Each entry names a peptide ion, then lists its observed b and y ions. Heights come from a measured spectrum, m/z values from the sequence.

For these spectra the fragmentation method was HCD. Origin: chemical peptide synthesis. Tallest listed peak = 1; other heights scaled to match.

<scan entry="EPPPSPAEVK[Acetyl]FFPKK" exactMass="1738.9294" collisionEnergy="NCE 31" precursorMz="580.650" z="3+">
<m_z>147.113 227.103 275.208 372.261 418.755 468.289 519.329 616.856 660.372 666.397 708.898 757.424 836.503 935.571 1064.614 1135.651 1232.704 1319.736</m_z>
<h>0.060 0.040 0.040 0.290 0.010 0.030 0.110 0.380 0.110 0.180 0.270 1.000 0.140 0.050 0.050 0.030 0.100 0.030</h>
<annotation>"y1" "b2" "y2" "y3" "y6(2+)" "y7(2+)" "y4" "y10(2+)" "y11(2+)" "y5" "y12(2+)" "y13(2+)" "y6" "y7" "y8" "y9" "y10" "y11"</annotation>
</scan>

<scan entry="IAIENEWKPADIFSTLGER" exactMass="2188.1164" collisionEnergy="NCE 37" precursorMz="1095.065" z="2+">
<m_z>175.119 185.128 298.213 361.183 427.255 474.267 575.315 603.312 662.347 670.341 809.415 922.499 1037.526 1038.523 1108.563 1205.616 1333.711 1519.790 1648.833 1762.876</m_z>
<h>0.140 0.210 0.060 0.040 0.040 0.050 0.040 0.020 0.060 0.080 0.090 0.330 0.050 0.030 0.050 1.000 0.160 0.100 0.020 0.020</h>
<annotation>"y1" "b2" "b3" "y3" "b4" "y4" "y5" "y11(2+)" "y6" "b6" "y7" "y8" "y9" "y18(2+)" "y10" "y11" "y12" "y13" "y14" "y15"</annotation>
</scan>

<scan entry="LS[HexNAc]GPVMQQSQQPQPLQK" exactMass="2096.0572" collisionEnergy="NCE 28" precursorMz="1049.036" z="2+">
<m_z>147.113 275.171 388.255 485.308 613.367 710.420 720.867 818.927 838.478 847.438 966.537 1053.569 1181.627 1309.686 1440.726 1539.795</m_z>
<h>0.060 0.140 0.050 1.000 0.020 0.910 0.040 0.210 0.110 0.340 0.090 0.330 0.220 0.240 0.200 0.010</h>
<annotation>"y1" "y2" "y3" "y4" "y5" "y6" "y12(2+)" "y14(2+)" "y7" "y15(2+)" "y8" "y9" "y10" "y11" "y12" "y13"</annotation>
</scan>

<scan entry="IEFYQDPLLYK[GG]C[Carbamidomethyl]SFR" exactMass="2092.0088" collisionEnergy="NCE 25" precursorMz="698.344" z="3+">
<m_z>175.119 243.134 322.187 390.202 406.198 409.219 487.729 544.271 553.266 569.250 600.813 649.340 681.324 706.853 770.882 796.351 811.388 852.414 893.404 925.948 974.451 990.470 1006.488 1087.535 1119.572 1200.619 1282.635 1297.672 1412.699 1540.758</m_z>
<h>0.050 1.000 0.030 0.180 0.070 0.070 0.190 0.120 0.030 0.230 0.020 0.460 0.020 0.200 0.240 0.090 0.220 0.350 0.040 0.900 0.340 0.190 0.090 0.130 0.030 0.020 0.020 0.220 0.080 0.020</h>
<annotation>"y1" "b2" "y2" "b3" "y5(2+)" "y3" "y6(2+)" "y7(2+)" "b4" "y4" "y8(2+)" "y9(2+)" "b5" "y10(2+)" "y11(2+)" "b6" "y5" "y12(2+)" "b7" "y13(2+)" "y6" "y14(2+)" "b8" "y7" "b9" "y8" "b10" "y9" "y10" "y11"</annotation>
</scan>

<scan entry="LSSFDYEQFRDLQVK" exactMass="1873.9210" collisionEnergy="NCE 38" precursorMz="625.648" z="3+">
<m_z>147.113 201.123 244.166 246.181 374.240 487.324 517.293 581.814 602.351 663.346 720.859 758.452 794.394 837.910 881.426 905.520 1033.579 1162.621 1325.685 1388.612 1501.696 1587.780</m_z>
<h>1.000 0.470 0.090 0.530 0.050 0.100 0.060 0.080 0.040 0.170 0.200 0.080 0.080 0.060 0.070 0.150 0.160 0.180 0.120 0.050 0.030 0.040</h>
<annotation>"y1" "b2" "y4(2+)" "y2" "y3" "y4" "y8(2+)" "y9(2+)" "y5" "y10(2+)" "y11(2+)" "y6" "y12(2+)" "y13(2+)" "y14(2+)" "y7" "y8" "y9" "y10" "b11" "b12" "y12"</annotation>
</scan>